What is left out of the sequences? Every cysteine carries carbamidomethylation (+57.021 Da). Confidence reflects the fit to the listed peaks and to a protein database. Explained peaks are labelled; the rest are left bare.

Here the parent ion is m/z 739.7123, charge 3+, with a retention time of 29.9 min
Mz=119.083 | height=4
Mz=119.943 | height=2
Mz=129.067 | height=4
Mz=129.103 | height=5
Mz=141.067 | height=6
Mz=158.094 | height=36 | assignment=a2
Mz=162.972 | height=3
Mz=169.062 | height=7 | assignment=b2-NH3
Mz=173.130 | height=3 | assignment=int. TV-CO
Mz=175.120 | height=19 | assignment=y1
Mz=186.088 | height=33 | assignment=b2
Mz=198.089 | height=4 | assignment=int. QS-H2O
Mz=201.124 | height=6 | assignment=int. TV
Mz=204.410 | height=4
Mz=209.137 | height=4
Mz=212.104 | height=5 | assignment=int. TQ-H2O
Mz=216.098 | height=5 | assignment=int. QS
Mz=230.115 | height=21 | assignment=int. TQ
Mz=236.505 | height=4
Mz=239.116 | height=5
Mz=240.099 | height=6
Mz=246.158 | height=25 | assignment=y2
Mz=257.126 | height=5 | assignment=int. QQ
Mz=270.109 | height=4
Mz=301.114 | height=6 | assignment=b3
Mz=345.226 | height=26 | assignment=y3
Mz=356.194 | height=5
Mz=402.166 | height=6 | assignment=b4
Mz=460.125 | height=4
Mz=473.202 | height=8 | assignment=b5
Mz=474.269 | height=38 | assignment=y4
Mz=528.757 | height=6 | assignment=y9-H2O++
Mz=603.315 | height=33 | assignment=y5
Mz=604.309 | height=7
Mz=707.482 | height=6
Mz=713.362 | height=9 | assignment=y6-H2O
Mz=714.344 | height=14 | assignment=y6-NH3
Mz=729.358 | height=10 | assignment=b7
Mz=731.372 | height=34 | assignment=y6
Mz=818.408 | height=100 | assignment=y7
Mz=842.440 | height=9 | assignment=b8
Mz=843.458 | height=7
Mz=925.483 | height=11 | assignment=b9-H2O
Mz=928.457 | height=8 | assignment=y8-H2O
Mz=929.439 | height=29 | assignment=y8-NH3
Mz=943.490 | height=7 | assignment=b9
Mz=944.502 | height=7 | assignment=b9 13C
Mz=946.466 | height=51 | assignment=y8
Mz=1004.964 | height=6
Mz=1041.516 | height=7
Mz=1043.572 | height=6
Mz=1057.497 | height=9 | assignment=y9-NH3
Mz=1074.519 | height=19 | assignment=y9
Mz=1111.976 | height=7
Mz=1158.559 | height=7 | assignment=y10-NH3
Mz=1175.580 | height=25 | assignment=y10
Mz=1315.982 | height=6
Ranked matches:
  NADTAKQLTVTQQSQEEVAR | very high, 99%
PTMs: none
Chemical formula: C90H153N29O36
Calculated monoisotopic mass: 2216.1033 Da
Intensity explained: 85%
From protein: Huntingtin-interacting protein 1-related protein (HIP1R, O75146)
Position in protein: 468-487
Species: Homo sapiens
Observed mass: 2216.115 Da
Residues the ladder does not order: N1-A2, K6-Q7

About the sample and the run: Source organism: Homo sapiens. Proteolysis was carried out with trypsin. Note that fragmentation was by HCD.